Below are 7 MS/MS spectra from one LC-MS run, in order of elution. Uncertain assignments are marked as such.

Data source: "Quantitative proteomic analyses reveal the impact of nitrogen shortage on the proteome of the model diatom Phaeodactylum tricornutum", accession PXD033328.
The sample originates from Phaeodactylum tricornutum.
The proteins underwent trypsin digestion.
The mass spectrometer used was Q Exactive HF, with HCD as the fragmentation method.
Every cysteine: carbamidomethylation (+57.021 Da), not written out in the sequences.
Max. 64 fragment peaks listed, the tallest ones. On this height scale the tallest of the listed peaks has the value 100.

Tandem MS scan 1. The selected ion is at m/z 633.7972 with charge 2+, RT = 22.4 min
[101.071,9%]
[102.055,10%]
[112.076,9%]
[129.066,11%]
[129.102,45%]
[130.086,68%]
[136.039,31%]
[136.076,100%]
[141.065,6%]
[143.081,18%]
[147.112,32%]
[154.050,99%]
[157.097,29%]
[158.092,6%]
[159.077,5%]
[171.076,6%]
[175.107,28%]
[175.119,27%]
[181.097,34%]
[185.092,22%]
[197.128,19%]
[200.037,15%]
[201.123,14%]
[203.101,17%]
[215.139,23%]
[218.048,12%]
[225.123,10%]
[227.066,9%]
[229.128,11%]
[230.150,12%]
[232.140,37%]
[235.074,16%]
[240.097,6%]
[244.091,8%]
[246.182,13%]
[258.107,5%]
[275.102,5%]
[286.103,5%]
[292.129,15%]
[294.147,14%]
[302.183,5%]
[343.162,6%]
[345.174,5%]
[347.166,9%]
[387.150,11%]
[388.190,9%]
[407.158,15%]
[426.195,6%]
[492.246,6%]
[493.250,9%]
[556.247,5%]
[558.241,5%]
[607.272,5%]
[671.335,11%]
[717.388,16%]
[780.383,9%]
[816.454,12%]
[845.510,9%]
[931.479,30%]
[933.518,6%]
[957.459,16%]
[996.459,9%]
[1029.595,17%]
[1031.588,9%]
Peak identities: immonium Q at 101.071; a1+ at 102.055; y1-H2O+ at 129.102; y1-NH3+ at 130.086; immonium Y at 136.076; y1+ at 147.112; a2+ at 215.139; b2-H2O+ at 225.123; y5-NH3+ at 607.272; y7+ at 780.383
Possible sequences:
1. ELDEGVQGYEK (confidence 60%)

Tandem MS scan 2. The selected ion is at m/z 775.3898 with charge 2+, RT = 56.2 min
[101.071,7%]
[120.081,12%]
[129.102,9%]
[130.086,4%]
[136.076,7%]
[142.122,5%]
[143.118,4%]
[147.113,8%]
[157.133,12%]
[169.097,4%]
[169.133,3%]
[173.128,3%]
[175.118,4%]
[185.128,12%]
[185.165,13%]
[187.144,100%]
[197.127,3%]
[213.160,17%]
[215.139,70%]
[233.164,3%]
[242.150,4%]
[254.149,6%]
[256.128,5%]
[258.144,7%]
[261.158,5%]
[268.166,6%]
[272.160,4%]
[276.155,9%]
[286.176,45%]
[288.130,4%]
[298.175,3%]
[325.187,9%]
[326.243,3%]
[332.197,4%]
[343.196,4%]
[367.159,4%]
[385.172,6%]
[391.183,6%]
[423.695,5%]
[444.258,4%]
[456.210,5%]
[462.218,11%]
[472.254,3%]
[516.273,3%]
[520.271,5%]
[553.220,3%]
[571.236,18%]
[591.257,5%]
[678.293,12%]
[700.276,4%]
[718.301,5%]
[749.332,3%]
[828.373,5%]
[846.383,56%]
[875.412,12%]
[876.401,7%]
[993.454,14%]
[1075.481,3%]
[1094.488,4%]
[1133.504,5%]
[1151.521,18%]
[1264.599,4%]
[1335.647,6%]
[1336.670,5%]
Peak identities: immonium F at 120.081; y1-H2O+ at 129.102; y1-NH3+ at 130.086; y1+ at 147.113; int. IA-CO at 157.133; int. PA at 169.097; int. IA at 185.128; a2+ at 187.144; b2-H2O+ at 197.127; b2+ at 215.139; int. ALG at 242.150; int. LGT-H2O at 254.149; int. PAS at 256.128; y2-H2O+ at 258.144; b3-H2O+ at 268.166; int. LGT at 272.160; y2+ at 276.155; b3+ at 286.176; int. ALGT at 343.196; int. PASE at 385.172; y3+ at 391.183; y8++ at 423.695; int. PASEA at 456.210; y4+ at 462.218; int. PASEAD at 571.236; y5+ at 591.257; y6+ at 678.293; y7+ at 749.332; y8-H2O+ at 828.373; y8+ at 846.383; y9+ at 993.454; y10+ at 1094.488; y11-H2O+ at 1133.504; y11+ at 1151.521; y12+ at 1264.599; y13+ at 1335.647
Possible sequences:
1. TIALGTFPASEADEK (confidence 99%)
Intensity explained: 77%
Backbone bonds with an ion: 13 of 14
Taxon: Phaeodactylum tricornutum

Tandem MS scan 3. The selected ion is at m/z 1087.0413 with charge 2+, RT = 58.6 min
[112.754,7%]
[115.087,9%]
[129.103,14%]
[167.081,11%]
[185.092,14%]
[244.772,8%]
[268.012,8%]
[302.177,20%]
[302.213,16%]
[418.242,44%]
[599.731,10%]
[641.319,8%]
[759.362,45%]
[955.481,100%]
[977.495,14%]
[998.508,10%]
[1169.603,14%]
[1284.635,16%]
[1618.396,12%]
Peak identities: int. PS-H2O at 167.081; int. PS at 185.092; y4+ at 418.242; y7+ at 759.362; y9+ at 955.481; y11+ at 1169.603; y12+ at 1284.635
Possible sequences:
1. GYPSIGDAKDTIPVPEDGSVR (confidence 90%)
Intensity explained: 64%
Backbone bonds with an ion: 5 of 20
Taxon: Phaeodactylum tricornutum

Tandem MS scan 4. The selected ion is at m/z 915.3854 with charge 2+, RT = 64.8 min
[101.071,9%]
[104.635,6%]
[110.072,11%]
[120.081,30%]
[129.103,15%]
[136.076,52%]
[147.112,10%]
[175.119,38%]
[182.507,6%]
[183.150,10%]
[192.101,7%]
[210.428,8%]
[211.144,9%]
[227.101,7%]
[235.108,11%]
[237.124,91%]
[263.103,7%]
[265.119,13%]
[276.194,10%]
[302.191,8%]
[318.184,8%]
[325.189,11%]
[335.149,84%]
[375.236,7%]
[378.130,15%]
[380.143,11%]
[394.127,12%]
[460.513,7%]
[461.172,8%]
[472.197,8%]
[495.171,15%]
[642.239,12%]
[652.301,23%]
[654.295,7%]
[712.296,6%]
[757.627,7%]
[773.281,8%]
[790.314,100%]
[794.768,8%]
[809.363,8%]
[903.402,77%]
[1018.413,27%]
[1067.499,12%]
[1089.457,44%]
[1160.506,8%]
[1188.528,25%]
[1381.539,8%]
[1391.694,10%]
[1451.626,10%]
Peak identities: immonium F at 120.081; immonium Y at 136.076; y1+ at 175.119; int. LP-CO at 183.150; int. LP at 211.144; int. PE at 227.101; int. DF-CO at 235.108; a2+ at 237.124; int. DF at 263.103; b2+ at 265.119; y2+ at 335.149; int. DDF at 378.130; b3+ at 380.143; int. YDD at 394.127; b4+ at 495.171; b5+ at 642.239; y6-NH3+ at 773.281; y6+ at 790.314; y7+ at 903.402; y8+ at 1018.413; y9+ at 1089.457; y10+ at 1188.528
Possible sequences:
1. TYDDFVADLPENDCR (confidence 99%)
Intensity explained: 74%
Backbone bonds with an ion: 10 of 14
Taxon: Phaeodactylum tricornutum

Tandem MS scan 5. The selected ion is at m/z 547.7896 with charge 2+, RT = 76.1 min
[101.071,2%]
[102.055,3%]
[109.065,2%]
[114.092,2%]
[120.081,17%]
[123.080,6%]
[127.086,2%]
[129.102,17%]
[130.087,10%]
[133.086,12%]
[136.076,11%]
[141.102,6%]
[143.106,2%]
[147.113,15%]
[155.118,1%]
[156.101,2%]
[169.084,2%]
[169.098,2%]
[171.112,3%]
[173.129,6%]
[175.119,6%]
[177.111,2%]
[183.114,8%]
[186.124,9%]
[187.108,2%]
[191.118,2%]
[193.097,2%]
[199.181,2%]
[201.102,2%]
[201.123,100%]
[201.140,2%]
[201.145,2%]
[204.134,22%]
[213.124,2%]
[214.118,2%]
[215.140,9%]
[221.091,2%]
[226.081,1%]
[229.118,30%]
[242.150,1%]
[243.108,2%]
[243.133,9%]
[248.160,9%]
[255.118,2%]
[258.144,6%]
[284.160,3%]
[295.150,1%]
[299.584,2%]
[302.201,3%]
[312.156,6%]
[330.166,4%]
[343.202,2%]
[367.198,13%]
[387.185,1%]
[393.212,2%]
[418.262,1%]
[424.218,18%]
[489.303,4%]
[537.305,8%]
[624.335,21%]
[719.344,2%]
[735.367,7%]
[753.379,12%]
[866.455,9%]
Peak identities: immonium E at 102.055; y1-H2O+ at 129.102; y1-NH3+ at 130.087; immonium Y at 136.076; y1+ at 147.113; int. LG at 171.112; y2-H2O+ at 186.124; y2-NH3+ at 187.108; int. GY-CO at 193.097; a2+ at 201.123; y2+ at 204.134; int. LE-CO at 215.140; int. GY at 221.091; b2+ at 229.118; int. LE at 243.133; int. SLG at 258.144; int. LES-H2O at 312.156; int. LES at 330.166; y3+ at 367.198; int. ESLG at 387.185; y4+ at 424.218; y5+ at 537.305; y6+ at 624.335; y7-H2O+ at 735.367; y7+ at 753.379; y8+ at 866.455
Possible sequences:
1. DLLESLGYGK (confidence 99%)
Intensity explained: 73%
Backbone bonds with an ion: 8 of 9
Taxon: Phaeodactylum tricornutum

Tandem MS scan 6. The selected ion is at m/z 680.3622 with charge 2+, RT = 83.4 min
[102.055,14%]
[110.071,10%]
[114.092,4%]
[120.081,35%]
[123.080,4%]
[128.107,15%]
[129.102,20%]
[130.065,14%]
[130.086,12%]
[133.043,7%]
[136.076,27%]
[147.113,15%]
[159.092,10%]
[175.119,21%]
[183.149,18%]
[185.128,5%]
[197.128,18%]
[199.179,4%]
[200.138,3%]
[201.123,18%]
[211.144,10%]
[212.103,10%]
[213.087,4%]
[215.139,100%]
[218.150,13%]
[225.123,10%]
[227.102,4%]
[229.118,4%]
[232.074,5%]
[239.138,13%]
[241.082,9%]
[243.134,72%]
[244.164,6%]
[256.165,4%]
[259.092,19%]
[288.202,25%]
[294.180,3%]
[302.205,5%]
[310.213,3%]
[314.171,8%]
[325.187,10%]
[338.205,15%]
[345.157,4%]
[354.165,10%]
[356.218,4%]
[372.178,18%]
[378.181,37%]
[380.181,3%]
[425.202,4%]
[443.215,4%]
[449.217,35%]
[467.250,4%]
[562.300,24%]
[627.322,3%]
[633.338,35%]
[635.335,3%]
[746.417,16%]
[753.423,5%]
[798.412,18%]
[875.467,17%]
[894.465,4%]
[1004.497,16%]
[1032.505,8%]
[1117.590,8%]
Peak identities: a1+ at 102.055; y1-H2O+ at 129.102; y1-NH3+ at 130.086; immonium C(cam) at 133.043; y1+ at 147.113; int. LA at 185.128; y2-H2O+ at 200.138; y2-NH3+ at 201.123; a2+ at 215.139; y2+ at 218.150; b2-H2O+ at 225.123; int. AC at 232.074; int. EE-H2O at 241.082; b2+ at 243.134; int. ALA at 256.165; int. EE at 259.092; int. ELA at 314.171; b3-H2O+ at 338.205; int. LAC at 345.157; int. LEE-H2O at 354.165; b3+ at 356.218; int. LEE at 372.178; y3+ at 378.181; int. EELA at 443.215; y4+ at 449.217; b4-H2O+ at 467.250; y5+ at 562.300; y6+ at 633.338; y7+ at 746.417; b7+ at 798.412; y8+ at 875.467; y9+ at 1004.497; y10+ at 1117.590
Possible sequences:
1. ELLEELALACAK (confidence 99%)
Intensity explained: 66%
Backbone bonds with an ion: 10 of 11
Taxon: Phaeodactylum tricornutum

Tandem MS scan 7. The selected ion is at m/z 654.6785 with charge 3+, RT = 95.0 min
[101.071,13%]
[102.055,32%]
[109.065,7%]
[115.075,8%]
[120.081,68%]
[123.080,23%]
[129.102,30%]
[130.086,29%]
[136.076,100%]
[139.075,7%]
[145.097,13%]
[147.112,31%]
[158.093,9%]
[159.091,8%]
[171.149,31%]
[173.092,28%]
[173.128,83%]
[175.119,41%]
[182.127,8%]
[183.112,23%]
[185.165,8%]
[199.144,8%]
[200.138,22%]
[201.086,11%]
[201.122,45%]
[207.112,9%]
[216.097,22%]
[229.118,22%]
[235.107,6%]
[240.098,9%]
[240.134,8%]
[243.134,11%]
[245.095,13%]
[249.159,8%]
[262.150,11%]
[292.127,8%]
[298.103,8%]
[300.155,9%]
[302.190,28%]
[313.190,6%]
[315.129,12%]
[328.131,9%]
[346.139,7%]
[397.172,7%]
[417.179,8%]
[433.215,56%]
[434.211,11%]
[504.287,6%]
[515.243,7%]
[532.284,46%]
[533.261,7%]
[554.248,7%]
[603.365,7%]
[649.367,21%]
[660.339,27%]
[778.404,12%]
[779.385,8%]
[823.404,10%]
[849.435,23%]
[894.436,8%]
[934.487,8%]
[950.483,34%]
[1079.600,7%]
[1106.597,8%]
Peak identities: immonium Q at 101.071; immonium E at 102.055; immonium F at 120.081; y1-H2O+ at 129.102; y1-NH3+ at 130.086; y1+ at 147.112; a2+ at 173.128; b2-H2O+ at 183.112; b2+ at 201.122; b3-H2O+ at 240.134; int. LEG at 300.155; int. GQE at 315.129; y4-NH3+ at 504.287; b5+ at 515.243; y5+ at 649.367; y6+ at 778.404; y7+ at 849.435; y8+ at 950.483; y10+ at 1106.597
Possible sequences:
1. SLGQEVLEGVTAEQQFVK (confidence 90%)
Intensity explained: 41%
Backbone bonds with an ion: 8 of 17
Taxon: Phaeodactylum tricornutum
Another precursor seems to contribute: VVNTATVEFPM(ox)TALVEAYQVGNSR, 4+, precursor 653.83. Ions: y1+ at 175.119; b2+ at 199.144; y2+ at 262.150; y4+ at 433.215; y5+ at 532.284; y6+ at 660.339; y7+ at 823.404; y8+ at 894.436